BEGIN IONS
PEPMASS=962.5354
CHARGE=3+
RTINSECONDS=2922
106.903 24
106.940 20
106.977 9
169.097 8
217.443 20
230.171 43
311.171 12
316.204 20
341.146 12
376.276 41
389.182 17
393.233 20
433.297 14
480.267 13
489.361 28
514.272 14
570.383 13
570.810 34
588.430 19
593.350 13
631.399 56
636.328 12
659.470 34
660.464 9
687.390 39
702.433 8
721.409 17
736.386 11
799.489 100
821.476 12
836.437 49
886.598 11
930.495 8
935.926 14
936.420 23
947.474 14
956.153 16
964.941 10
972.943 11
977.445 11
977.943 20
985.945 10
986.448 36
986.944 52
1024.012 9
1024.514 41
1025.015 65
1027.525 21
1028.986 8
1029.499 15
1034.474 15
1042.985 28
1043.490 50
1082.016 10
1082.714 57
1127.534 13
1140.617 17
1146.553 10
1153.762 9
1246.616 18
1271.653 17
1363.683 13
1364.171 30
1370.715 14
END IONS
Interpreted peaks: 376.276: y1 +K[+229.1629], 489.361: y2 +I, 588.430: y3 +V, 659.470: y4 +A, 886.598: y6 +NI, 1082.714: y8 +PV, 1153.762: y9 +A, 687.390: b4, 1027.525: b7 +PQD, 514.272: b7^2, 1140.617: b8 +L, 570.810: b8^2, 1271.653: b9 +M, 636.328: b9^2, 1370.715: b10 +V, 736.386: b11^2 +T, 311.171: int PVN, 341.146: int PQD, 230.171: intact tag
Possible sequences: {"[+42.0106]-ASEK[+229.1629]PQDLMVTC[+57.0215]TAPVNIAVIK[+229.1629]": 0.99}
Mods: acetylation on the N-terminus, a TMT 6/10/11-plex tag on K4, carbamidomethylation on C12 and a TMT 6/10/11-plex tag on K22
Molecular formula: C121[13C]8H219N29[15N]2O38S2
Calculated monoisotopic mass: 2884.5808 Da
Matched intensity: 31%
Bond coverage: 13 of 21
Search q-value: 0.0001
Species: Rattus norvegicus
Measured neutral mass: 2884.584 Da
Stretches of unproven order: A1-K4, P5-D7, C12-T13, P15-V16, N17-I18

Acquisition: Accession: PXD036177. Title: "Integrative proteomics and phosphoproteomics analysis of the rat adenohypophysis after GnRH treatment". Sample organism: Rattus norvegicus. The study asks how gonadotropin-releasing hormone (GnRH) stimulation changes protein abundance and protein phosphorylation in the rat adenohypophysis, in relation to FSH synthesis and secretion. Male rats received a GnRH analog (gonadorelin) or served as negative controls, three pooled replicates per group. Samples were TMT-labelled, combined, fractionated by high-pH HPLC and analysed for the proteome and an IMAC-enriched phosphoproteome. Sample details: material: adenohypophysis; multiplexed conditions: negative control and GnRH (gonadorelin) treated. Digestion was done with trypsin. Data were collected with HCD fragmentation on Q Exactive HF.